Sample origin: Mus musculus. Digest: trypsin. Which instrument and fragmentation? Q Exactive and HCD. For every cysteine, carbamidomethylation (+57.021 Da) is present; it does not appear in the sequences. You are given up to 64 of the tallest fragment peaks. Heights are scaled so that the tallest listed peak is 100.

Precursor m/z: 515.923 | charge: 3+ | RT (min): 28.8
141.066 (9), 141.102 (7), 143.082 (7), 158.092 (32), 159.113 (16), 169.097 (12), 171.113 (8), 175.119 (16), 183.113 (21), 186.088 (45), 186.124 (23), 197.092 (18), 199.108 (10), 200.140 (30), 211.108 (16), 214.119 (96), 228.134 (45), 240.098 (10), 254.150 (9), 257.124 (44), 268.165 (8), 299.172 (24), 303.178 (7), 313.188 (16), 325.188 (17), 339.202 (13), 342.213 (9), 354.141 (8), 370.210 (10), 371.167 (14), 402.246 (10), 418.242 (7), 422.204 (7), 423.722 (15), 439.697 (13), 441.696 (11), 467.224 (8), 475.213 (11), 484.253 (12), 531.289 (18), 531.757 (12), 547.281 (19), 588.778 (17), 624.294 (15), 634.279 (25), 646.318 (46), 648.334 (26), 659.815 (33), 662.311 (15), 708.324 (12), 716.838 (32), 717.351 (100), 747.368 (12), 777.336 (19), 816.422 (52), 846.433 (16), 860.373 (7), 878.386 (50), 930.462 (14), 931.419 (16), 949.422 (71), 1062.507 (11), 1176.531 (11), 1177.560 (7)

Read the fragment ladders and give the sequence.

Charge 3+ and m/z 515.923 put the neutral mass of the precursor at 1544.747 Da.

y ions: C-terminus first, starting mass water plus a proton (19.018):
y? 418.242: +399.224 = an unassigned stretch
y? 547.281: +129.039 = E
y? 662.311: +115.030 = D
y? 777.336: +115.025 = D
y? 878.386: +101.050 = T
y? 949.422: +71.036 = A
y? 1062.507: +113.085 = L/I
Remaining mass between the last y ion and MH+: 483.25 = an unassigned stretch

The b series is read from the N-terminus and starts from a proton (1.007):
b2 228.134: +227.127 = a gap that fits A + R, or L/I + N, or Q + V (order open)
b3 299.172: +71.038 = A
b4 370.210: +71.038 = A
b5 484.253: +114.043 = N

Result: <227.127>AANLATDDE<399.224>, incomplete where a mass is shown. L stands for leucine or isoleucine, which have the same mass.

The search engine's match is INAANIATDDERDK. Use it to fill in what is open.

227.127 Da is IN, whose residues add up to 227.127.
399.224 Da is RDK, whose residues add up to 399.223.
The peptide's calculated mass is 1544.743 Da.

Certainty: high, 99%
Labelled peaks: 200.140 a2, 211.108 b2-NH3, 228.134 b2, 257.124 internal NAA, 299.172 b3, 342.213 a4, 370.210 b4, 371.167 internal NAAN, 418.242 y3, 439.697 y7²⁺, 467.224 b5-NH3, 475.213 y8²⁺, 484.253 b5, 531.757 y9²⁺, 547.281 y4, 588.778 y10²⁺, 624.294 y11²⁺, 659.815 y12²⁺, 662.311 y5, 708.324 y13-NH3²⁺, 716.838 y13²⁺, 777.336 y6, 860.373 y7-H2O, 878.386 y7, 931.419 y8-H2O, 949.422 y8, 1062.507 y9